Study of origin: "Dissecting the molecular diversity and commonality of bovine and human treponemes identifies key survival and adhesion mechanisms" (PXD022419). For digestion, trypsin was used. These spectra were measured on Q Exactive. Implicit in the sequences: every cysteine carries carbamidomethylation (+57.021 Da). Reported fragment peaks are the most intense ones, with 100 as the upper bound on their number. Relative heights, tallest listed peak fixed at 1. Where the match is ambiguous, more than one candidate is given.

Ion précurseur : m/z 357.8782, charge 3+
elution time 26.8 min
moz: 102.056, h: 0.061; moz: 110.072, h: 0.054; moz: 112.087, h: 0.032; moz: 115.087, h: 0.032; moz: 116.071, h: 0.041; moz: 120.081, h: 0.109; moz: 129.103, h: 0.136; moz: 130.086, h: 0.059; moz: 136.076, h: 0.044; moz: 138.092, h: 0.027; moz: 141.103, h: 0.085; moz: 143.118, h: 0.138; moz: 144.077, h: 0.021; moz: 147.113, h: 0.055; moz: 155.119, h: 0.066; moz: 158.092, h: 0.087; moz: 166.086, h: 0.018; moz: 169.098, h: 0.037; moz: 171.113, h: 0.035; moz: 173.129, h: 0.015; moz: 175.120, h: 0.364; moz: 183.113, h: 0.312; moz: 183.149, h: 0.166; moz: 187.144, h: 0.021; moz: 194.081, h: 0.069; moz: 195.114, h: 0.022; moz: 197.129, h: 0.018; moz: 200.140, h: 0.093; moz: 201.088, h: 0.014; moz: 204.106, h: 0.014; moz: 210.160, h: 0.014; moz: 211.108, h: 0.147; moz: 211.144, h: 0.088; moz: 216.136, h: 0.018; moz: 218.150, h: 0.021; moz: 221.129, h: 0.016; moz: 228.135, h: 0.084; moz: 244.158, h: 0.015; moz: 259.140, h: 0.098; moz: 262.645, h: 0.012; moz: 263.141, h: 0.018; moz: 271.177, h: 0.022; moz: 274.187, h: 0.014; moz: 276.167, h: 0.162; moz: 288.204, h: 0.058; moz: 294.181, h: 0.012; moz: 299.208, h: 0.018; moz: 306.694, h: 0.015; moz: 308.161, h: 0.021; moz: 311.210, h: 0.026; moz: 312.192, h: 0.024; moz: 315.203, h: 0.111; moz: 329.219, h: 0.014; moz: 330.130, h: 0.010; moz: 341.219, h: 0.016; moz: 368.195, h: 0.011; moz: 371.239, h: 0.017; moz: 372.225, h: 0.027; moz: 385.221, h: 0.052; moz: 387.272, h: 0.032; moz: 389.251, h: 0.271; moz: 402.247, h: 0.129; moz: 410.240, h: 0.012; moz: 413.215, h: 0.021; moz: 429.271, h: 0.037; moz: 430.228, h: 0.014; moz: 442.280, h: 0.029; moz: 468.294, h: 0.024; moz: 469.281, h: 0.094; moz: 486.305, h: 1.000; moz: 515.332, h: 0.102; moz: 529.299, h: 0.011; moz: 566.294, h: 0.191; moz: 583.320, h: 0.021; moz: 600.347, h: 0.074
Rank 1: KVAEELNIR
How sure: 99%
Lower-ranked matches: none
PTMs: none
Mass error: +4.1 ppm
Share of listed intensity explained: 21%
Bonds covered: 5 of 8
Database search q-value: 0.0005
Protein match: Competence protein ComEA helix-hairpin-helix repeat region (HMPREF9195_00859, A0AA87NN62)
Residues: 21-29
Observed mass: 1070.613 Da
Peaks accounted for: 175.120 = y1, 402.247 = y3, 515.332 = y4, 211.144 = b2-NH3, 158.092 = y1-NH3, 141.103 = b3-H2O^2+, 102.056 = immonium E, 288.204 = y2, 385.221 = y3-NH3, 112.087 = immonium R-NH3, 271.177 = y2-NH3, 299.208 = b3, 210.160 = b2-H2O, 410.240 = b4-H2O